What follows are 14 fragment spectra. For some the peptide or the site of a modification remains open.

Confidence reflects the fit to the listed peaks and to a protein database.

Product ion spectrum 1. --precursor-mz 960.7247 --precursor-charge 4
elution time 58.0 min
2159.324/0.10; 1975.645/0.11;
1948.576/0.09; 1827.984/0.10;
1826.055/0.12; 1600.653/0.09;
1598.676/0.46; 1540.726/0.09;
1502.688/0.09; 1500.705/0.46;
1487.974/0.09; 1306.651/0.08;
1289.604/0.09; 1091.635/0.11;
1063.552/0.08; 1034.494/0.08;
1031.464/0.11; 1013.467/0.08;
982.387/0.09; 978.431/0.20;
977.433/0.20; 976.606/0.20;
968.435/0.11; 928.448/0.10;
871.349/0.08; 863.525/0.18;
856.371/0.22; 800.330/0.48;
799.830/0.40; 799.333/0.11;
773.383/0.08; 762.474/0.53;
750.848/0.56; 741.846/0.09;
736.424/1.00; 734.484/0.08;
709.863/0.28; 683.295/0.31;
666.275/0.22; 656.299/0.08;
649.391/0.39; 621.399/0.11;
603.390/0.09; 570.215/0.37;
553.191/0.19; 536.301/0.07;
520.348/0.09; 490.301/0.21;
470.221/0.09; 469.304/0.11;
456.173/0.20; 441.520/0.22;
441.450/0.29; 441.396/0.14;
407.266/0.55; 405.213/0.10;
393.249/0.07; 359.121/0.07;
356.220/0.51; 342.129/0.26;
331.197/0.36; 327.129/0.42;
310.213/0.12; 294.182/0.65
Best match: LLEPPVLTLDPNDENLILEIPDEKEEATSNS[Phospho]PSK
Chance of being right: 0.60
Other possibilities: LLEPPVLTLDPNDENLILEIPDEKEEATS[Phospho]NSPSK, probability 0.15; LLEPPVLTLDPNDENLILEIPDEKEEAT[Phospho]SNSPSK, probability 0.10
Localization is not certain.
Protein's organism: Homo sapiens
Assignments (best match):
- int. PPV, 294.182
- int. PVL, 310.213
- int. DPN, 327.129
- y3, 331.197
- int. PDE, 342.129
- b3, 356.220
- int. NDE, 359.121
- int. PPVL, 407.266
- int. PNDE, 456.173
- int. LILE, 469.304
- int. PDEK, 470.221
- int. PNDEN, 570.215
- a6, 621.399
- b6, 649.391
- int. PNDENL, 683.295
- a7, 734.484
- y14-H3PO4++, 750.848
- b7, 762.474
- y8-H3PO4, 773.383
- y14++, 799.830
- y14++ M+1, 800.330
- y15++, 856.371
- b8, 863.525
- y8, 871.349
- y17-H3PO4++, 928.448
- y17-H2O++, 968.435
- b9, 976.606
- y17++, 977.433
- y9-H2O, 982.387
- y10-H3PO4, 1031.464
- b10, 1091.635
- y14, 1598.676

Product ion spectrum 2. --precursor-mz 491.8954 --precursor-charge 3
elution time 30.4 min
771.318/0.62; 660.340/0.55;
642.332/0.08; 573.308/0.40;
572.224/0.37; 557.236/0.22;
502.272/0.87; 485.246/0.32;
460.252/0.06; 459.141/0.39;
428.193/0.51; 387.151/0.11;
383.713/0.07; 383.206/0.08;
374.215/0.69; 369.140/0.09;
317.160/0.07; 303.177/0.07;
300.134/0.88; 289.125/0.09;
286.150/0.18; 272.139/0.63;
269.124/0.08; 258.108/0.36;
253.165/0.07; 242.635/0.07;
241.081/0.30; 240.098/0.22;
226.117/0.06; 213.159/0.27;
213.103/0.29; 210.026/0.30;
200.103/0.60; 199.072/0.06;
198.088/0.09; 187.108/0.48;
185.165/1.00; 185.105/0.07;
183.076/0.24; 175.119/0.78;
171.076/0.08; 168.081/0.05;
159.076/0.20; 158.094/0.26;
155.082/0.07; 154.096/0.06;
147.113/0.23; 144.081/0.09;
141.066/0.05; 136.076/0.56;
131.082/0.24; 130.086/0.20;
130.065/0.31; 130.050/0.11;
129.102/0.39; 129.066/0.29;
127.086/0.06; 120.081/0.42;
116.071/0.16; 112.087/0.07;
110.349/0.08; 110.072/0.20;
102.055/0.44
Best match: [Delta:H(2)C(2)]-SWQEEQSAQAQR
Chance of being right: 0.85
Other possibilities: anything else, probability 0.15
Calculated mass: 1472.6644 Da
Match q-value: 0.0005
Protein's organism: Homo sapiens
Assignments:
- immonium E, 102.055
- immonium R-NH3, 112.087
- y1-NH3, 158.094
- y1, 175.119
- a2, 272.139
- y2-NH3, 286.150
- b2, 300.134
- y2, 303.177
- int. QEE-H2O, 369.140
- y3, 374.215
- int. QEE, 387.151
- b3, 428.193
- y4-NH3, 485.246
- y4, 502.272
- b4, 557.236
- y5, 573.308
- y6-H2O, 642.332
- y6, 660.340

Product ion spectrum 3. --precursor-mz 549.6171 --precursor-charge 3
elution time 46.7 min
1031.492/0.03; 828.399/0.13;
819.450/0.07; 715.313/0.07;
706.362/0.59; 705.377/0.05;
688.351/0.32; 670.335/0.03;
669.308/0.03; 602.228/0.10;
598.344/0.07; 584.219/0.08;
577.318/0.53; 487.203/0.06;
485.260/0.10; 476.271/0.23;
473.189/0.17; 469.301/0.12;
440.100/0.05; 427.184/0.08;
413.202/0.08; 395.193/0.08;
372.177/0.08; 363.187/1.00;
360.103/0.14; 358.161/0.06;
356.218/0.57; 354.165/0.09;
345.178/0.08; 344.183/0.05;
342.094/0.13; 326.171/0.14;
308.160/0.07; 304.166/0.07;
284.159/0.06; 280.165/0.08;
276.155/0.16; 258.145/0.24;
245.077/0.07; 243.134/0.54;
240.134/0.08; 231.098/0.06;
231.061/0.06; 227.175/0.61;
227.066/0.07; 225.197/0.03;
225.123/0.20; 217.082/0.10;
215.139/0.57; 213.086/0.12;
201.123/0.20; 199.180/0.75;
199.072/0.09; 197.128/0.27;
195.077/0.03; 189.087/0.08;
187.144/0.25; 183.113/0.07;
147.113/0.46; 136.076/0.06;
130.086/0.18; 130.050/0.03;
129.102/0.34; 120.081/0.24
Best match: ILELEDDIQ[Deamidated]TISEK
Chance of being right: 0.99
Calculated mass: 1645.8298 Da
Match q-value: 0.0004
Protein's organism: Homo sapiens
Assignments:
- y1-H2O, 129.102
- y1-NH3, 130.086
- y1, 147.113
- int. IS-H2O, 183.113
- int. TI-CO, 187.144
- int. SE-CO, 189.087
- int. TI-H2O, 197.128
- int. SE-H2O, 199.072
- a2, 199.180
- int. IS, 201.123
- int. Q[Deamidated]T-H2O, 213.086
- int. TI, 215.139
- int. SE, 217.082
- int. LE-H2O, 225.123
- int. ED-H2O, 227.066
- b2, 227.175
- int. DD, 231.061
- int. Q[Deamidated]T, 231.098
- int. LE, 243.134
- int. ED, 245.077
- y2-H2O, 258.145
- y2, 276.155
- int. IQ[Deamidated]T-H2O, 326.171
- int. EDD-H2O, 342.094
- int. IQ[Deamidated]T, 344.183
- y3-H2O, 345.178
- int. ELE-H2O, 354.165
- b3, 356.218
- int. LED, 358.161
- int. EDD, 360.103
- y3, 363.187
- int. ELE, 372.177
- b4, 469.301
- int. LEDD, 473.189
- y4, 476.271
- int. LELE, 485.260
- int. ELED, 487.203
- y5, 577.318
- b5, 598.344
- y6-H2O, 688.351
- y6, 706.362
- y7, 819.450
- b7, 828.399
- y9-H2O, 1031.492

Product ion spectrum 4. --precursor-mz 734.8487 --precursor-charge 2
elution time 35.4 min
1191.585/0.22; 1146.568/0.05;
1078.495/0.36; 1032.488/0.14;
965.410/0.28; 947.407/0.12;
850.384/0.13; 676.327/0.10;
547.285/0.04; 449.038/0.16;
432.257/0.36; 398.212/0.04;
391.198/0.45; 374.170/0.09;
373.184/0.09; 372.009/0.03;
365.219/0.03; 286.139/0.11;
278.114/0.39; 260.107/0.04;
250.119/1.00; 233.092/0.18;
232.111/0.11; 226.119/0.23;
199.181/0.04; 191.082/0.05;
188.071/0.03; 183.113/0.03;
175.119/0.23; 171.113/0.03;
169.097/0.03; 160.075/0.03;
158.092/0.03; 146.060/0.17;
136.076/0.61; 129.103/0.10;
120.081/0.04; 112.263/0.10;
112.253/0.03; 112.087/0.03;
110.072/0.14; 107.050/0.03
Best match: NYLLS[Formyl]SSEDGTVR
Chance of being right: 0.90
Calculated mass: 1467.6842 Da
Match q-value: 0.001
Protein's organism: Homo sapiens
Assignments:
- immonium R-NH3, 112.087
- immonium Y, 136.076
- y1-NH3, 158.092
- y1, 175.119
- a2, 250.119
- b2, 278.114
- b3-H2O, 373.184
- b3-NH3, 374.170
- b3, 391.198
- y4, 432.257
- y5, 547.285
- y6, 676.327
- y8, 850.384
- y9-H2O, 947.407
- y9, 965.410
- y10, 1078.495
- y11, 1191.585

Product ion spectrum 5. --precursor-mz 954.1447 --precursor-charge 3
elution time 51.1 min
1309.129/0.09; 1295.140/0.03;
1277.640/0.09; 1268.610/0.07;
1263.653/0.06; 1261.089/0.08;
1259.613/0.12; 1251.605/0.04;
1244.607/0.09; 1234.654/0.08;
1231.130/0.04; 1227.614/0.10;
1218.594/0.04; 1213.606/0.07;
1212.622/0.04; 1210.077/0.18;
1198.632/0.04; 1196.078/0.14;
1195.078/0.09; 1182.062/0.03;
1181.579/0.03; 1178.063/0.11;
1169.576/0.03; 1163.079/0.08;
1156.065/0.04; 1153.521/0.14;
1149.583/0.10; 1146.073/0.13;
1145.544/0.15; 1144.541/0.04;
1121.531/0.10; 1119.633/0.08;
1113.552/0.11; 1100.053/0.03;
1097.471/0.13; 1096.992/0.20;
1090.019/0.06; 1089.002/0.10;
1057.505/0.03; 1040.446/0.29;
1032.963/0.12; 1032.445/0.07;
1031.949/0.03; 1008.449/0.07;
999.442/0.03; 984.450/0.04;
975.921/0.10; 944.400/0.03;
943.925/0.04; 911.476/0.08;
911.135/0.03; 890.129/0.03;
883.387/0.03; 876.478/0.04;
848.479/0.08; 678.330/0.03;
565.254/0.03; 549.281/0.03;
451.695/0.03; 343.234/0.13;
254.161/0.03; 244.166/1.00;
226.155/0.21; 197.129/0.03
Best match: EPRPM[Oxidation]DELVTLEEADGGSDILLVVPK + a sodium ion in place of a proton (+21.982 Da) (site open)
Chance of being right: 0.35
Other possibilities: anything else, probability 0.65
Assignments:
- int. VP, 197.129
- y2-H2O, 226.155
- y2, 244.166
- int. PR, 254.161
- y3, 343.234
- y25+++, 911.135
- y25+++ M+1, 911.476
- b8, 984.450
- b19-NH3++, 1031.949
- b19-NH3++ M+1, 1032.445
- b19++, 1040.446
- b20++, 1096.992
- y11, 1119.633
- b21-H2O++, 1144.541
- b21++, 1153.521
- b22++, 1210.077
- y12, 1234.654
- b23++, 1259.613
- b24++, 1309.129

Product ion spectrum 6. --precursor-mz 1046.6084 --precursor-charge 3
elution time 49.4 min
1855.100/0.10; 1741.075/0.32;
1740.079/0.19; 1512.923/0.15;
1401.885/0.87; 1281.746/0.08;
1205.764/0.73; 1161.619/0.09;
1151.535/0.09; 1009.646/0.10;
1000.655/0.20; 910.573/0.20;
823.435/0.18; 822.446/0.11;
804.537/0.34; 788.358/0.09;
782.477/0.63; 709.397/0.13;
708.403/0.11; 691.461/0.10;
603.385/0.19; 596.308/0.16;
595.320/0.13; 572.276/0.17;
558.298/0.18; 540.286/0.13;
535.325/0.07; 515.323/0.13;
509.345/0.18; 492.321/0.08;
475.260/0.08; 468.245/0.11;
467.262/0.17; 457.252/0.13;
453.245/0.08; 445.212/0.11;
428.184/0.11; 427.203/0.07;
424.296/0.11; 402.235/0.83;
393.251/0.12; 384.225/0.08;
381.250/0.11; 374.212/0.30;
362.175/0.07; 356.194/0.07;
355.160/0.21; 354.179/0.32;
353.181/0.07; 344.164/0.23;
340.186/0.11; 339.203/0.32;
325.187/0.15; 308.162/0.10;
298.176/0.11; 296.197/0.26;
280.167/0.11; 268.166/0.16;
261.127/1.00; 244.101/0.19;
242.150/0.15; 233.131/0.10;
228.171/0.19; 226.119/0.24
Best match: IM[Oxidation]LTTPQQIQLN[Deamidated]PLQPVPVVKPAVLPGTK
Chance of being right: 0.60
Other possibilities: IM[Oxidation]LTTPQQIQLNPLQ[Deamidated]PVPVVKPAVLPGTK, probability 0.05; IM[Oxidation]LTTPQQIQ[Deamidated]LNPLQPVPVVKPAVLPGTK, probability 0.05; IM[Oxidation]LTTPQQ[Deamidated]IQLNPLQPVPVVKPAVLPGTK, probability 0.05; anything else, probability 0.25
Localization is not certain.
Assignments (best match):
- int. PQ, 226.119
- int. VK, 228.171
- a2, 233.131
- int. QI, 242.150
- b2, 261.127
- int. PAV, 268.166
- int. VPV, 296.197
- int. QPV, 325.187
- int. PLQ, 339.203
- int. M[Oxidation]LT-H2O, 344.164
- int. PQQ, 354.179
- int. M[Oxidation]LT, 362.175
- b3, 374.212
- int. PAVL, 381.250
- y4-H2O, 384.225
- int. PVPV, 393.251
- y4, 402.235
- int. PVVK, 424.296
- b4-H2O, 457.252
- int. PQQI, 467.262
- b4, 475.260
- int. PVPVV, 492.321
- y5, 515.323
- int. PLQPV, 535.325
- b5-H2O, 558.298
- int. PQQIQ, 595.320
- y12++, 603.385
- int. PQQIQL, 708.403
- y8, 782.477
- y9, 910.573
- y10, 1009.646
- y12, 1205.764
- y24++, 1281.746
- y14, 1401.885
- y15-NH3, 1512.923
- y17, 1740.079
- y17 M+1, 1741.075
- y18, 1855.100

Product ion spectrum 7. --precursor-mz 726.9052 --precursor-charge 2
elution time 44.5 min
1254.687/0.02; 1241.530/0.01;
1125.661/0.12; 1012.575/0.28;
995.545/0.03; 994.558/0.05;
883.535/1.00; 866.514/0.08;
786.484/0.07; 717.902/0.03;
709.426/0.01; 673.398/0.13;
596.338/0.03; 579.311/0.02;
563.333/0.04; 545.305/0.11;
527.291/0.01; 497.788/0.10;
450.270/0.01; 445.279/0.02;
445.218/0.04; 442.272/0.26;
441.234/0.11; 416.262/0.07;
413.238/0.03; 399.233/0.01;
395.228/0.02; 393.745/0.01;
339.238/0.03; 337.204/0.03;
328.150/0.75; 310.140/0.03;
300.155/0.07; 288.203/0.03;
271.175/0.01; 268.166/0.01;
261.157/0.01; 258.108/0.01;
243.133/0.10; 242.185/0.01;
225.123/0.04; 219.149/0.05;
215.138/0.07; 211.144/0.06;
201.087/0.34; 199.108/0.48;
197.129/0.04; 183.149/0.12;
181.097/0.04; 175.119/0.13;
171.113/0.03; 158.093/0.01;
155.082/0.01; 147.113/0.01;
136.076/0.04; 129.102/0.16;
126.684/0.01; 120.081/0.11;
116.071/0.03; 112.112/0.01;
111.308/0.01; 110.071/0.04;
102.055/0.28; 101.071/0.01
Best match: [Formyl]-VAELEPLKEQLR
Chance of being right: 0.90
Calculated mass: 1451.7984 Da
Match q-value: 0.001
Protein's organism: Homo sapiens
Assignments:
- immonium Q, 101.071
- immonium E, 102.055
- y1-NH3, 158.093
- a2, 171.113
- y1, 175.119
- b2-H2O, 181.097
- int. PL-CO, 183.149
- b2, 199.108
- int. AE, 201.087
- int. PL, 211.144
- int. EL-CO, 215.138
- int. EL-H2O, 225.123
- int. LK, 242.185
- int. EL, 243.133
- int. EQ, 258.108
- y2-NH3, 271.175
- y2, 288.203
- a3, 300.155
- b3-H2O, 310.140
- b3, 328.150
- int. PLK, 339.238
- y6++, 393.745
- y3-NH3, 399.233
- a4, 413.238
- y3, 416.262
- b4, 441.234
- y7++, 442.272
- y8-H2O++, 497.788
- y4-H2O, 527.291
- y4, 545.305
- y9++, 563.333
- int. PLKEQ, 596.338
- y5, 673.398
- int. PLKEQL, 709.426
- precursor-H2O++, 717.902
- y6, 786.484
- y7-NH3, 866.514
- y7, 883.535
- y8-H2O, 994.558
- y8-NH3, 995.545
- y8, 1012.575
- y9, 1125.661

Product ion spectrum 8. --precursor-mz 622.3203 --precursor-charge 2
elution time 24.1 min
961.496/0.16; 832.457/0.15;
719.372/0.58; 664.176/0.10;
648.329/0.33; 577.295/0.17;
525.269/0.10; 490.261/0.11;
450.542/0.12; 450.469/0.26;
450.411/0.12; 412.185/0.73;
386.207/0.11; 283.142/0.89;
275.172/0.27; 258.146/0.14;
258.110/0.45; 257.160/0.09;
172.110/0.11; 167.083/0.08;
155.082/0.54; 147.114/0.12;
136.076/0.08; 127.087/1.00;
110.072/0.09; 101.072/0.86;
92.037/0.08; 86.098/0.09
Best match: [Delta:H(2)C(2)]-GAQELAASSQQK
Chance of being right: 0.90
Calculated mass: 1242.6204 Da
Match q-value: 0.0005
Protein's organism: Homo sapiens
Assignments:
- immonium L/I, 86.098
- immonium Q, 101.072
- a2, 127.087
- y1, 147.114
- b2, 155.082
- y2-H2O, 257.160
- int. QE, 258.110
- y2-NH3, 258.146
- y2, 275.172
- b3, 283.142
- y3-NH3, 386.207
- b4, 412.185
- y4, 490.261
- b5, 525.269
- y5, 577.295
- y6, 648.329
- y7, 719.372
- y8, 832.457
- y9, 961.496

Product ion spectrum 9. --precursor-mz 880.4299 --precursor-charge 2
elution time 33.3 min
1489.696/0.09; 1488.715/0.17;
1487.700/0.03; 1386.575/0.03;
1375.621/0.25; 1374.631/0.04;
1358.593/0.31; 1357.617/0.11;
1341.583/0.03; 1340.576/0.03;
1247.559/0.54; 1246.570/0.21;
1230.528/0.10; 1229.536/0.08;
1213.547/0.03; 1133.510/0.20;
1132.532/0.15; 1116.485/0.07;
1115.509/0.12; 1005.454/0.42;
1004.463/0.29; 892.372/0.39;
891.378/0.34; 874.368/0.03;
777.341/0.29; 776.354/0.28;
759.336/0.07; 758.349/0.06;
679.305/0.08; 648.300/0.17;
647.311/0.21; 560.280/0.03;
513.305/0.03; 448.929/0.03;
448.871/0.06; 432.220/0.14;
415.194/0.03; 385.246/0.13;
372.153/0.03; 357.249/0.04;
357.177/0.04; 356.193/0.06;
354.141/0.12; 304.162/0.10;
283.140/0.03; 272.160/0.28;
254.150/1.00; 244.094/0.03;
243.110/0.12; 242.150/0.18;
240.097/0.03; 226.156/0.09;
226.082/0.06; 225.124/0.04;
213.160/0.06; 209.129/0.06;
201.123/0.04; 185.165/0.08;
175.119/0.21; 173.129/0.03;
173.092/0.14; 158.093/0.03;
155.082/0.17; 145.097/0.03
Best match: ATVLQNQ[Deamidated]LDESQQER
Chance of being right: 0.40
Other possibilities: ATVLQN[Deamidated]QLDESQQER, probability 0.30; ATVLQNQLDESQ[Deamidated]QER, probability 0.10; anything else, probability 0.20
Localization is not certain.
Assignments (best match):
- a2, 145.097
- b2-H2O, 155.082
- y1-NH3, 158.093
- b2, 173.092
- int. TV-CO, 173.129
- y1, 175.119
- int. VL-CO, 185.165
- int. TV, 201.123
- int. VL, 213.160
- int. LQ, 242.150
- int. QN, 243.110
- int. NQ[Deamidated], 244.094
- b3-H2O, 254.150
- b3, 272.160
- y2, 304.162
- int. LQN, 356.193
- int. NQ[Deamidated]L, 357.177
- a4, 357.249
- int. QNQ[Deamidated], 372.153
- b4, 385.246
- y3-NH3, 415.194
- y3, 432.220
- b5, 513.305
- y4, 560.280
- y5, 647.311
- y11-H2O++, 679.305
- y6-H2O, 758.349
- y6-NH3, 759.336
- y6, 776.354
- y7, 891.378
- y8, 1004.463
- y9-H2O, 1115.509
- y9-NH3, 1116.485
- y9, 1133.510
- y10-H2O, 1229.536
- y10-NH3, 1230.528
- y10, 1247.559
- y11-NH3, 1358.593
- y11, 1375.621

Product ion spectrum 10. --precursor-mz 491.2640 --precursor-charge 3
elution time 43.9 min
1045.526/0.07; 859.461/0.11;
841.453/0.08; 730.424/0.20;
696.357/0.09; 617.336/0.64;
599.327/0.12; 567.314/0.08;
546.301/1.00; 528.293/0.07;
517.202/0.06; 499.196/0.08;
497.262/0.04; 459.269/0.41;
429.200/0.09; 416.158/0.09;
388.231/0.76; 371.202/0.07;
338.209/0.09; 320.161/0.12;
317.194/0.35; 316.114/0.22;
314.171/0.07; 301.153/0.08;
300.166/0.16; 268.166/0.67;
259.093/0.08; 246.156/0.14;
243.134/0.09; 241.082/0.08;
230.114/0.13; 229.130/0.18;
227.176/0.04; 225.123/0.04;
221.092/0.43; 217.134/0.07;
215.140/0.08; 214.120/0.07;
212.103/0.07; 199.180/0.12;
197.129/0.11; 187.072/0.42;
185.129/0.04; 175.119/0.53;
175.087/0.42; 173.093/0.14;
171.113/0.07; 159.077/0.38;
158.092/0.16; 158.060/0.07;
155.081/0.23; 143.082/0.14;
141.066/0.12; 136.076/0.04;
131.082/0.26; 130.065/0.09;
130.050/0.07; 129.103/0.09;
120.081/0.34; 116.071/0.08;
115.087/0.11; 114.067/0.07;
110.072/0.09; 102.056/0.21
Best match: no peptide assigned

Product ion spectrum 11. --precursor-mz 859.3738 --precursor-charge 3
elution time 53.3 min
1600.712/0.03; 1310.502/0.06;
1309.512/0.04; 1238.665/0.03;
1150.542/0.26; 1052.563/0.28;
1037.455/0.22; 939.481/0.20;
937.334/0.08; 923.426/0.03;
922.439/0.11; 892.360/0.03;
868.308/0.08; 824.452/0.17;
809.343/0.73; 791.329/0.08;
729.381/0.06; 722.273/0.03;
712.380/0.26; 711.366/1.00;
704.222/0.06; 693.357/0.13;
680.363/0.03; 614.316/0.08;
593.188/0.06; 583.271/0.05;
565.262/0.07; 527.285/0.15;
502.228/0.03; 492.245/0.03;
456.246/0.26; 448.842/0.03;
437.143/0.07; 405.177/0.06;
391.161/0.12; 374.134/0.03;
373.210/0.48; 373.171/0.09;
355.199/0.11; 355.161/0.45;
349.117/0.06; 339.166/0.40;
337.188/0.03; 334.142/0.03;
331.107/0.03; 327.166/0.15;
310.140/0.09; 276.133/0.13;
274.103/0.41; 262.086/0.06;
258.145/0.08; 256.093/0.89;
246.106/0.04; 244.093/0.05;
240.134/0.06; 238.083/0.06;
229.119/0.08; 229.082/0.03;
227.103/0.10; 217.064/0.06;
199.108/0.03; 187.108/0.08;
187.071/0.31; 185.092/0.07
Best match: DASVFQDESNM[Oxidation]SVLDIPSAT[Phospho]PEK
Chance of being right: 0.98
Calculated mass: 2575.1037 Da
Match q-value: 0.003
Protein's organism: Homo sapiens
Assignments:
- int. PS, 185.092
- b2, 187.071
- y3++, 187.108
- int. PE-CO, 199.108
- int. PE, 227.103
- int. LD, 229.119
- int. QD, 244.093
- a3, 246.106
- b3-H2O, 256.093
- y2-H2O, 258.145
- int. NM[Oxidation], 262.086
- b3, 274.103
- int. FQ, 276.133
- int. SNM[Oxidation]-H2O, 331.107
- int. M[Oxidation]SV, 334.142
- int. SNM[Oxidation], 349.117
- b4-H2O, 355.161
- y3-H2O, 355.199
- b4, 373.171
- y3, 373.210
- int. FQD, 391.161
- y7++, 405.177
- int. PSAT[Phospho], 437.143
- y4-H3PO4, 456.246
- b5-H2O, 502.228
- y5-H3PO4, 527.285
- y6-H3PO4, 614.316
- y13-H3PO4++, 693.357
- y7-H3PO4, 711.366
- y7-H2O, 791.329
- y7, 809.343
- y8-H3PO4, 824.452
- b8, 892.360
- y8, 922.439
- y9-H3PO4, 939.481
- y9, 1037.455
- y10-H3PO4, 1052.563
- y10, 1150.542
- y12-H3PO4, 1238.665
- b12-H2O, 1309.512
- b12-NH3, 1310.502

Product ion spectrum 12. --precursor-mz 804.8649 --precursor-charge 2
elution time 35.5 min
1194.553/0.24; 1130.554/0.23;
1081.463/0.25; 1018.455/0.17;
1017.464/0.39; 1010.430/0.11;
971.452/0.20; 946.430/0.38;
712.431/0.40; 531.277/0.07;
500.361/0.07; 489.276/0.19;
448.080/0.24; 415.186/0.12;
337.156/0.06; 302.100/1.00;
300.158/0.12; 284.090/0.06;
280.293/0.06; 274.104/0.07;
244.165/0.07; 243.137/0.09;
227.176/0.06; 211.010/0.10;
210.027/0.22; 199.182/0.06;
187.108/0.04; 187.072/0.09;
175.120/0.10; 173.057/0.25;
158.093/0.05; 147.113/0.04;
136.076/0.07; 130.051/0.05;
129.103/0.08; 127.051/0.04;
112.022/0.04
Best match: DGEILASGS[Formyl]M[Oxidation]DNTVR
Chance of being right: 0.45
Other possibilities: DGEILAS[Formyl]GSM[Oxidation]DNTVR, probability 0.45; anything else, probability 0.10
Localization is not certain.
Protein's organism: Homo sapiens
Assignments (best match):
- y1-NH3, 158.093
- b2, 173.057
- y1, 175.120
- int. GE, 187.072
- int. IL-CO, 199.182
- int. IL, 227.176
- int. EI, 243.137
- a3, 274.104
- b3-H2O, 284.090
- int. GEI, 300.158
- b3, 302.100
- b4, 415.186
- y4, 489.276
- y9-CH4SO, 946.430
- y9, 1010.430
- y10-CH4SO, 1017.464
- y10, 1081.463
- y11-CH4SO, 1130.554
- y11, 1194.553

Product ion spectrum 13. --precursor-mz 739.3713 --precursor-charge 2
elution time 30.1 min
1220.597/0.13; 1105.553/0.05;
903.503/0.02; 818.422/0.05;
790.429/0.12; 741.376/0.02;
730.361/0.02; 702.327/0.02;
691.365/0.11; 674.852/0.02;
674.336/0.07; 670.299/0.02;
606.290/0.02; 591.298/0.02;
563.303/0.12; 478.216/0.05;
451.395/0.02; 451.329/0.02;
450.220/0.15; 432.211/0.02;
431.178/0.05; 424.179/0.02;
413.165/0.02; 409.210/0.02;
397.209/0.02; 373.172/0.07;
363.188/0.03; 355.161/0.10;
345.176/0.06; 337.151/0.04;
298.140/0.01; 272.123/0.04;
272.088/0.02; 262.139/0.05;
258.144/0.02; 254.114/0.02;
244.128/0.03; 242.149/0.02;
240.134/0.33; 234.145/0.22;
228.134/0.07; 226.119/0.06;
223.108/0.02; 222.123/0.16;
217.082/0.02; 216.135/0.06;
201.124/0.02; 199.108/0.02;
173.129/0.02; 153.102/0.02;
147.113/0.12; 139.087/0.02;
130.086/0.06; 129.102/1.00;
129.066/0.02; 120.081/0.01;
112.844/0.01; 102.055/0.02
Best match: EKDS[Formyl]SLVQLSESK
Chance of being right: 0.45
Other possibilities: EKDSS[Formyl]LVQLSESK, probability 0.45
Localization is not certain.
Protein's organism: Homo sapiens
Assignments (best match):
- a1, 102.055
- y1-H2O, 129.102
- y1-NH3, 130.086
- y1, 147.113
- int. SL-CO, 173.129
- int. SL, 201.124
- y2-H2O, 216.135
- int. SE, 217.082
- int. VQ, 228.134
- y2, 234.145
- b2-H2O, 240.134
- int. QL, 242.149
- int. KD, 244.128
- b2, 258.144
- a3, 345.176
- b3-H2O, 355.161
- y3, 363.188
- b3, 373.172
- int. DS[Formyl]SL, 431.178
- y4-H2O, 432.211
- y4, 450.220
- y5, 563.303
- b6-H2O, 670.299
- y6-NH3, 674.336
- y12++, 674.852
- y6, 691.365
- precursor-H2O++, 730.361
- y7, 790.429
- y8, 903.503
- y11, 1220.597

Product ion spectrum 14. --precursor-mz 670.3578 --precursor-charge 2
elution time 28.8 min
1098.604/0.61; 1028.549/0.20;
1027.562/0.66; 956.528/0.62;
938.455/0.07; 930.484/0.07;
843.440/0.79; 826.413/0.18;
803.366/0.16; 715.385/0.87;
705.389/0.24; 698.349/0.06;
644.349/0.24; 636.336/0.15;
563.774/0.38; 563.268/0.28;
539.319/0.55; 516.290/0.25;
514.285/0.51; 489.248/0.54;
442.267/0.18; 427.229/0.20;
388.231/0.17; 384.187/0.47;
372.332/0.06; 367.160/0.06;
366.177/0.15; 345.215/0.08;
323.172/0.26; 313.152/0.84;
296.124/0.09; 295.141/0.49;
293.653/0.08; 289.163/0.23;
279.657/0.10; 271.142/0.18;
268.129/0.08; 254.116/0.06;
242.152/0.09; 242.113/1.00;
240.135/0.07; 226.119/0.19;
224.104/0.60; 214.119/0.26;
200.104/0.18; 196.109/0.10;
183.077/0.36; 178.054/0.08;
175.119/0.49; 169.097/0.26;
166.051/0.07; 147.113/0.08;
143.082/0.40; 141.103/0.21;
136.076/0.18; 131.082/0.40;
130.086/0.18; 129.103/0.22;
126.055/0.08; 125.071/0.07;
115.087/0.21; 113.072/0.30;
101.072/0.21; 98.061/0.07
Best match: [Acetyl]-AQAALQAQQVNR
Chance of being right: 0.75
Other possibilities: anything else, probability 0.25
Assignments:
- immonium Q, 101.072
- int. AA-CO, 115.087
- int. AA, 143.082
- y1, 175.119
- int. QA, 200.104
- a2, 214.119
- b2-H2O, 224.104
- b2, 242.113
- int. LQ, 242.152
- int. QAA, 271.142
- y2, 289.163
- b3-H2O, 295.141
- b3-NH3, 296.124
- b3, 313.152
- b4-H2O, 366.177
- b4-NH3, 367.160
- b4, 384.187
- y3, 388.231
- int. AQQV, 427.229
- y9++, 514.285
- y4, 516.290
- y5, 644.349
- y6, 715.385
- y7-NH3, 826.413
- y7, 843.440
- y8, 956.528
- y9, 1027.562
- y10, 1098.604

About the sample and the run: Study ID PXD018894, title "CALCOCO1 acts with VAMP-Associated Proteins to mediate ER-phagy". The origin of the sample is Homo sapiens. Experimental condition: strain: Flp-In T-REx HEK293; material: cell lysate; genotype: stable expression of EGFP-CALCOCO1; treatment: bait: EGFP-CALCOCO1; extract: GFP immunoprecipitate. Peptides were generated by digestion with trypsin. Peptides were fragmented with HCD and the spectra were recorded on Q Exactive.